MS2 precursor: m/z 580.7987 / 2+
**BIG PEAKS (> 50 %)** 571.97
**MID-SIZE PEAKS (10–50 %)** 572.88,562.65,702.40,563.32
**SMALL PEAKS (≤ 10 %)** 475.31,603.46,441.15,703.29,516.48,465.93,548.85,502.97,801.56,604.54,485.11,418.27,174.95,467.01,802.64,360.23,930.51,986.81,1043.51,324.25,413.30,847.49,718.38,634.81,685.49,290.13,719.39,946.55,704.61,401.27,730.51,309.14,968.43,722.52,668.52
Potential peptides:
1. ETEVVQGKDR | 0.99
PTMs: none
Molecular formula: C47H81N15O19
Bond coverage: 7 of 9
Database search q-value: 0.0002
Organism: Homo sapiens
Neutral mass: 1159.583 Da
Residues the ladder does not order: K8-R10
Peak assignments:
360.23 b3
418.27 y3
441.15 b4-H2O
465.93 y8 2+
475.31 y4
516.48 y9 2+
571.97 precursor-H2O 2+
603.46 y5
604.54 y5 isotope
702.40 y6
703.29 y6 isotope
801.56 y7
802.64 y7 isotope
930.51 y8

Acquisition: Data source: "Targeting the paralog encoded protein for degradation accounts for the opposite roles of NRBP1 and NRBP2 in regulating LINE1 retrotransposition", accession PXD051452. The sample originates from Homo sapiens. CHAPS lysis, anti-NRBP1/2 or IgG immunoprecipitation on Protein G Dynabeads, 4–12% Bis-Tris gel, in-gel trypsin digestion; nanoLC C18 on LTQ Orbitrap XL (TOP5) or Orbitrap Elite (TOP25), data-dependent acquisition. Sample conditions: strain: MCF-7; material: cells; extract: immunoprecipitate, in-gel trypsin digest. Digestion enzyme: trypsin. Expect fragment mass errors of up to 0.5 m/z.